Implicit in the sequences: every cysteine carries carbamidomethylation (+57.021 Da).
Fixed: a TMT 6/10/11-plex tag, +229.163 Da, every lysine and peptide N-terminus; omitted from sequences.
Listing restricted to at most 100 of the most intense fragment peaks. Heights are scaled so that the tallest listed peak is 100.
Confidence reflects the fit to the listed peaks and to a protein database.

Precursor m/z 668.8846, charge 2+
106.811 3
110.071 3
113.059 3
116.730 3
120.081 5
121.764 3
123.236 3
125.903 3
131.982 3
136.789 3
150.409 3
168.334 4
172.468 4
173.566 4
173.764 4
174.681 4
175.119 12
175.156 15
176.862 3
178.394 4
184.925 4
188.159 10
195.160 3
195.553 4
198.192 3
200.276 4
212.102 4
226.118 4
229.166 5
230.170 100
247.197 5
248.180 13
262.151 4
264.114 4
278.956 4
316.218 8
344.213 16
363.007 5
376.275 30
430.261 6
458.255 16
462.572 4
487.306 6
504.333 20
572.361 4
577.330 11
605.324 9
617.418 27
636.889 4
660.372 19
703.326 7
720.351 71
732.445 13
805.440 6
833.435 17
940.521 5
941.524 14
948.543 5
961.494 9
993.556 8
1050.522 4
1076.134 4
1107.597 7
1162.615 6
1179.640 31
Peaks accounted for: 376.275 [y1 +K], 504.333 [y2 +Q], 617.418 [y3 +I], 732.445 [y4 +D], 993.556 [y6 +NF], 344.213 [b1 +N], 458.255 [b2 +N], 605.324 [b3 +F], 720.351 [b4 +D], 833.435 [b5 +I], 961.494 [b6 +Q], 487.306 [y2-NH3], 703.326 [b4-NH3], 316.218 [a1], 430.261 [a2], 577.330 [a3], 805.440 [a5], 660.372 [parent-NH3^2], 120.081 [immonium F], 230.170 [cleaved tag]
Ranking:
1) NNFDIQK, 99%
Chemical formula: C54[13C]8H99N13[15N]2O17 | Precursor mass error: -0.4 ppm | Explained intensity: 62% | Protein: Thyroid hormone receptor interactor 11 (Trip11, B2RY51) | Observed mass: 1335.755 Da | Residues whose order the peaks leave open: none

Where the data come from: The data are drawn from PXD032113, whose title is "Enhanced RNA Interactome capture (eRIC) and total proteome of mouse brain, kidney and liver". Sample from Mus musculus. Enzyme used for proteolysis: trypsin. Measurements were performed with Orbitrap Fusion Lumos as the instrument.